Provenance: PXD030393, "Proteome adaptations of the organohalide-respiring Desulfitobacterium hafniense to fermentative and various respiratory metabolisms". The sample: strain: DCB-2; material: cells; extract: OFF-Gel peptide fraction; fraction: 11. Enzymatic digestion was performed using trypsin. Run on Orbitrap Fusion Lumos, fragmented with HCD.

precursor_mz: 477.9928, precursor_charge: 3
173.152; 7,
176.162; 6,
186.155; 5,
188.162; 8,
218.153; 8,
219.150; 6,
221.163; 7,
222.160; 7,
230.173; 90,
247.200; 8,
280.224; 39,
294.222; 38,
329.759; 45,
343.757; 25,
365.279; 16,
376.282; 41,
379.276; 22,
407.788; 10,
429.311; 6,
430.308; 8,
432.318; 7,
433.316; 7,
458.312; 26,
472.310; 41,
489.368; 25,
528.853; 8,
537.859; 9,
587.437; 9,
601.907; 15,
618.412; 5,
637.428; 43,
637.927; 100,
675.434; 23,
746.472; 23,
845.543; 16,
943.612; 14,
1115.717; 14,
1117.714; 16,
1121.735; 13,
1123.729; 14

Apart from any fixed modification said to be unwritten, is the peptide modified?
Yes, the peptide is modified: a TMT 6/10/11-plex tag on the N-terminus, a TMT 6/10/11-plex tag on K1 and a TMT 6/10/11-plex tag on K7.

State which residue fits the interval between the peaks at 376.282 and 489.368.
gap=113.086; residue=leucine or isoleucine (L/I); residue mass=113.084

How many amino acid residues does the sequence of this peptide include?
7 residues long.

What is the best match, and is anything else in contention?
[+229.1629]-K[+229.1629]VAGEIK[+229.1629]
Est. probability: 99%

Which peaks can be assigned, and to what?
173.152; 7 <unknown>,
176.162; 6 <unknown>,
186.155; 5 <unknown>,
188.162; 8 <unknown>,
218.153; 8 <unknown>,
219.150; 6 <unknown>,
221.163; 7 <unknown>,
222.160; 7 <unknown>,
230.173; 90 <intact tag>,
247.200; 8 <unknown>,
280.224; 39 <unknown>,
294.222; 38 <b1^2>,
329.759; 45 <unknown>,
343.757; 25 <b2^2>,
365.279; 16 <unknown>,
376.282; 41 <y1>,
379.276; 22 <b3^2>,
407.788; 10 <b4^2>,
429.311; 6 <unknown>,
430.308; 8 <unknown>,
432.318; 7 <unknown>,
433.316; 7 <unknown>,
458.312; 26 <unknown>,
472.310; 41 <b5^2>,
489.368; 25 <y2>,
528.853; 8 <b6^2>,
537.859; 9 <unknown>,
587.437; 9 <b1>,
601.907; 15 <unknown>,
618.412; 5 <y3>,
637.428; 43 <unknown>,
637.927; 100 <unknown>,
675.434; 23 <y4>,
746.472; 23 <y5>,
845.543; 16 <y6>,
943.612; 14 <b5>,
1115.717; 14 <unknown>,
1117.714; 16 <unknown>,
1121.735; 13 <unknown>,
1123.729; 14 <unknown>

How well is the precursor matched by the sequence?
The computed m/z is 477.9883; the error is therefore +9.5 ppm.